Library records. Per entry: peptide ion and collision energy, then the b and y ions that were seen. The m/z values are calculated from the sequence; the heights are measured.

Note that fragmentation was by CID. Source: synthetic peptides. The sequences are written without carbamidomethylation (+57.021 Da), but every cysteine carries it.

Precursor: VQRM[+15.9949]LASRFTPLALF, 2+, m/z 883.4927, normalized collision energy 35
279.170(5) y2
350.207(5) y3
384.235(36) b3
463.292(1) y4
479.766(5) b8++
526.300(8) y9++
531.271(8) b4
553.300(5) b9++
560.344(53) y5
603.824(21) b10++
618.361(6) y11++
644.355(17) b5
652.351(6) b11++
661.392(19) y6
691.879(18) y12++
708.893(13) b12++
715.392(15) b6
744.411(58) b13++
769.929(99) y13++
800.953(100) b14++
802.424(30) b7
808.460(12) y7
833.958(94) y14++
958.525(11) b8
964.561(17) y8
1051.594(22) y9
1105.594(7) b9
1122.631(28) y10
1206.641(4) b10
1235.715(32) y11
1303.694(1) b11
1382.750(20) y12
1416.778(1) b12
1487.815(1) b13
1538.851(1) y13

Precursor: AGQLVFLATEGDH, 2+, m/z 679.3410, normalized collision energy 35
257.124(8) b3
271.104(2) y2
328.125(9) y3
370.208(14) b4
445.206(1) y8++
457.168(14) y4
469.277(38) b5
494.740(1) y9++
558.215(45) y5
615.312(6) y11++
616.345(19) b6
629.253(47) y6
643.822(2) y12++
729.429(33) b7
742.337(28) y7
800.466(37) b8
889.405(100) y8
901.514(16) b9
988.473(30) y9
1030.557(6) b10
1087.578(3) b11
1101.557(10) y10
1202.605(2) b12
1229.616(1) y11

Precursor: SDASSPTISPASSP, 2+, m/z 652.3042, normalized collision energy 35
203.066(2) b2
203.103(2) y2
274.103(2) b3
290.135(1) y3
361.135(3) b4
361.172(3) y4
448.167(8) b5
458.225(12) y5
545.220(100) b6
545.257(100) y6
658.341(1) y7
759.352(94) b8
759.388(94) y8
846.384(11) b9
856.441(24) y9
943.437(7) b10
943.473(7) y10
1014.474(4) b11
1030.505(2) y11
1101.506(7) b12
1101.542(7) y12
1188.538(17) b13